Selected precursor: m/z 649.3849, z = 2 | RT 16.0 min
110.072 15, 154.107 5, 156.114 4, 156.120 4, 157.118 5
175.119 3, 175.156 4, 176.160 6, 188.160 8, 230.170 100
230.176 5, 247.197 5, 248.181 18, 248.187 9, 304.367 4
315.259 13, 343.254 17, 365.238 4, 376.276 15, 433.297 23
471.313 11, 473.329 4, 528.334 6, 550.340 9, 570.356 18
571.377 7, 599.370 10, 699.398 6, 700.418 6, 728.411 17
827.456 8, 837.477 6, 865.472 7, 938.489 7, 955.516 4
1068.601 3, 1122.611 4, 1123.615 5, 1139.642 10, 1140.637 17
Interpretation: (tmt)-LQGAEHGK(tmt)
Assignment confidence: very strong, 99%
Modified residues: a TMT 6/10/11-plex tag on the N-terminus and a TMT 6/10/11-plex tag on K8; Monoisotopic mass: 1296.7556 Da; Explained intensity: 68%; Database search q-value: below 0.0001; Protein match: Cytoplasmic dynein 1 light intermediate chain 2 (DYNC1LI2, O43237); Precursor neutral mass: 1296.755 Da
Interpreted peaks: 110.072 immonium H, 230.170 cleaved tag, 315.259 a1, 343.254 b1, 376.276 y1, 433.297 y2, 471.313 b2, 528.334 b3, 570.356 y3, 571.377 a4, 599.370 b4, 699.398 y4, 700.418 a5, 728.411 b5, 827.456 y6, 837.477 a6, 865.472 b6, 938.489 y7-NH3, 955.516 y7

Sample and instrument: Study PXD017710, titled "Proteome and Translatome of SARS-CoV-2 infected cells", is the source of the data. Species sampled: Homo sapiens. The sample: run type: fraction series; material: cells; fraction: 4. The proteins had been digested by trypsin. Spectra from Q Exactive HF, fragmentation method HCD.